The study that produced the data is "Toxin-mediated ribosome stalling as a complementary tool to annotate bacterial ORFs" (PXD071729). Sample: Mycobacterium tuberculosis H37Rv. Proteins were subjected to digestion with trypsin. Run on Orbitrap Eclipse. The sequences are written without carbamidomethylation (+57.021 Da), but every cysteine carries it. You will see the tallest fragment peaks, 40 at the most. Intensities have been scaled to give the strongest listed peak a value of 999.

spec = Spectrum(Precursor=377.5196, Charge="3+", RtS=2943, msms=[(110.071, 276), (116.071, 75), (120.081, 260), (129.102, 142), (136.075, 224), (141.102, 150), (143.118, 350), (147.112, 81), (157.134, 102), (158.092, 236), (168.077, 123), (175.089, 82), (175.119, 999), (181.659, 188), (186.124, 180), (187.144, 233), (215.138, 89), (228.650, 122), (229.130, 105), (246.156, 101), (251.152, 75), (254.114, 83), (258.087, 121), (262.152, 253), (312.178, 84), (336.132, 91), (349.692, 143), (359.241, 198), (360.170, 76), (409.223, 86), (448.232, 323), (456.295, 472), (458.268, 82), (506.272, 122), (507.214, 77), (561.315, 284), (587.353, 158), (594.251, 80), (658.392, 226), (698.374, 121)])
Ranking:
  AVM(ox)DHLWSR: secure
Modified residues: oxidation on M3
Theoretical neutral mass: 1129.5339 Da
Matched intensity: 42%
Bond coverage: 5 of 8
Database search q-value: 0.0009
Species: Mycobacterium tuberculosis
Identified fragments: imm H 110.07, a2 143.12, y1-NH3 158.09, y1 175.12, int HL 251.15, y2 262.15, y5^2 349.69, y3 448.23, y4 561.32, y5 698.37